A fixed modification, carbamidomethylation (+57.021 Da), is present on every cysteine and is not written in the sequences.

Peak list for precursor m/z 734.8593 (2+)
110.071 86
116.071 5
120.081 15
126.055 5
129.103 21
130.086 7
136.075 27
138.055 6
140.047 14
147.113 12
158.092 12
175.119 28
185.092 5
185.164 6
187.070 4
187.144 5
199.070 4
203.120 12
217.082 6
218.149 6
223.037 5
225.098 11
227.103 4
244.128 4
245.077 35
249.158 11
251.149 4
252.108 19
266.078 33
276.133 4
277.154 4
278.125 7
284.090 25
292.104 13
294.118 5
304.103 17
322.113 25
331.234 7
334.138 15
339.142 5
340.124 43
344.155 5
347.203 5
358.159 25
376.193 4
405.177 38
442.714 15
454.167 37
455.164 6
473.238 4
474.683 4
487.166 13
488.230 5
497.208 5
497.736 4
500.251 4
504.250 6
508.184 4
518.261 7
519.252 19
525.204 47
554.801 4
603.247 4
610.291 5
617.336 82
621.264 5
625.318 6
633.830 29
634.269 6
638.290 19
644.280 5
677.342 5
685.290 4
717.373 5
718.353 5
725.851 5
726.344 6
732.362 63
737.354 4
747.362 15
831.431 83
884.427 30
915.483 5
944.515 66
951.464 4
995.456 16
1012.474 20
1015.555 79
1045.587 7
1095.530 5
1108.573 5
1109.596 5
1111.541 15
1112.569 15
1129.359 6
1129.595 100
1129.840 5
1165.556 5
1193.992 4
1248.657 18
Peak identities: 110.071 (imm. H), 158.092 (y1-NH3), 175.119 (y1), 225.098 (int. SH), 252.108 (int. HN), 322.113 (b3-H2O), 339.142 (int. SHN), 340.124 (b3), 376.193 (y4), 454.167 (b4), 497.208 (a5), 504.250 (y5), 525.204 (b5), 610.291 (b12-H2O++), 617.336 (y6), 621.264 (b6-NH3), 625.318 (y12-NH3++), 633.830 (y12++), 638.290 (b6), 677.342 (y13++), 725.851 (prec-H2O++), 726.344 (prec-NH3++), 732.362 (y7), 737.354 (b7), 831.431 (y8), 944.515 (y9), 1015.555 (y10), 1112.569 (y11-NH3), 1129.595 (y11)
Interpretation: DSHNALVDIQSGGR, high
PTMs: none
Molecular formula: C59H97N21O23
Matched intensity: 56%
Cleavages seen: 11 of 13
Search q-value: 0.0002
Measured neutral mass: 1467.704 Da
Order not fixed by the main ion series: S11-G13

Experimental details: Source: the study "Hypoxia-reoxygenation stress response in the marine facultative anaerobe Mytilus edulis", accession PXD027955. The analysed material came from Mytilus edulis. Sample details: material: digestive gland mitochondria; extract: phosphoprotein enrichment; treatment: hypoxia-reoxygenation (10 min anoxia, 15 min reoxygenation). Enzyme: trypsin. Note that the instrument was Q Exactive.